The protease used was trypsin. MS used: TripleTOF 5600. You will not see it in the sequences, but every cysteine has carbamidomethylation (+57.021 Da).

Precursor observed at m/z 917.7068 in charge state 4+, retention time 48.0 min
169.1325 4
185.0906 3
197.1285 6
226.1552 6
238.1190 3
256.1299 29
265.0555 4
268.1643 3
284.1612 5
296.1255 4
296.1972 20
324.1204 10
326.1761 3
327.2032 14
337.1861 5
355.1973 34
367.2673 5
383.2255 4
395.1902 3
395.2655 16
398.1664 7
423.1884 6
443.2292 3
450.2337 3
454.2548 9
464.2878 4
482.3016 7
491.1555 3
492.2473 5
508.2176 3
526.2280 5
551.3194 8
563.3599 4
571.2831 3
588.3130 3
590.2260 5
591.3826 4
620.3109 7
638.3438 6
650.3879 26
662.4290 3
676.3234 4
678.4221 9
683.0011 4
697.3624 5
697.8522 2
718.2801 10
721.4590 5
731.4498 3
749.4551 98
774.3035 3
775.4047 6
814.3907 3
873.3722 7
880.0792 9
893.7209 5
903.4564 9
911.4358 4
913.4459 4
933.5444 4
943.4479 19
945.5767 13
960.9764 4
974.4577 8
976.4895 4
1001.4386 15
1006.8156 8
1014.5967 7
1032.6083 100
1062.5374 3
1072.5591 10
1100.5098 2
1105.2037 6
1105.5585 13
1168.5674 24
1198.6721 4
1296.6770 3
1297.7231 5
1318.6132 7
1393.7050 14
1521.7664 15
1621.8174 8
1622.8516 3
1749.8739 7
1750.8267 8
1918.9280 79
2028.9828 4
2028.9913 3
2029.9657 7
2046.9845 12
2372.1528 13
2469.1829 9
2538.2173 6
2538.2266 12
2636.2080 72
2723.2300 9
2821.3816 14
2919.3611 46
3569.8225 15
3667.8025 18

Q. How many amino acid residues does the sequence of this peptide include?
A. 36 residues long.

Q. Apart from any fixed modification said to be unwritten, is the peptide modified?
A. Yes, it carries phosphorylation on S13.

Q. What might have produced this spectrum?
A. SPAVPVVVPVSPS(+79.97)PEVQPAGGDGAPKPQPEEQQQGK
Confidence: 98%
Lower-ranked matches: n/a

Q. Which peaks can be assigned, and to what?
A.
169.1325 → internal-VP-CO
185.0906 → b2
197.1285 → internal-VP
226.1552 → internal-PK
238.1190 → b3-H2O
256.1299 → b3
268.1643 → internal-PAV
284.1612 → internal-PVS
296.1972 → internal-VPV
327.2032 → a4
337.1861 → b4-H2O
355.1973 → b4
395.2655 → internal-VPVV
398.1664 → internal-PAGGD
443.2292 → y4-NH3
464.2878 → internal-PAVPV
491.1555 → internal-PS(+79.97)PE
551.3194 → b6
571.2831 → y5-NH3
588.3130 → y5
590.2260 → internal-PS(+79.97)PEV
591.3826 → internal-PVVVPV
650.3879 → b7
683.0011 → y20 3+
697.3624 → y12 2+
718.2801 → internal-PS(+79.97)PEVQ
721.4590 → a8
731.4498 → b8-H2O
749.4551 → b8
911.4358 → y18 2+
913.4459 → parent-NH3 4+
943.4479 → y8
945.5767 → b10
1006.8156 → y29 3+
1014.5967 → b11-H2O
1032.6083 → b11
1105.2037 → y32 3+
1168.5674 → y10
1198.6721 → b13-H3PO4
1296.6770 → b13
1318.6132 → y25 2+
1393.7050 → b14
1521.7664 → y14
1621.8174 → b16
1749.8739 → b17
1750.8267 → y17
1918.9280 → y19
2028.9828 → y20-H2O
2029.9657 → y20-NH3
2046.9845 → y20
2372.1528 → b25
2538.2173 → y25-H3PO4
2636.2080 → y25
2723.2300 → y26
2821.3816 → y28-H3PO4
2919.3611 → y28
3667.8025 → parent

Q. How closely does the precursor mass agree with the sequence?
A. Calculated m/z: 917.7055; error: +1.4 ppm.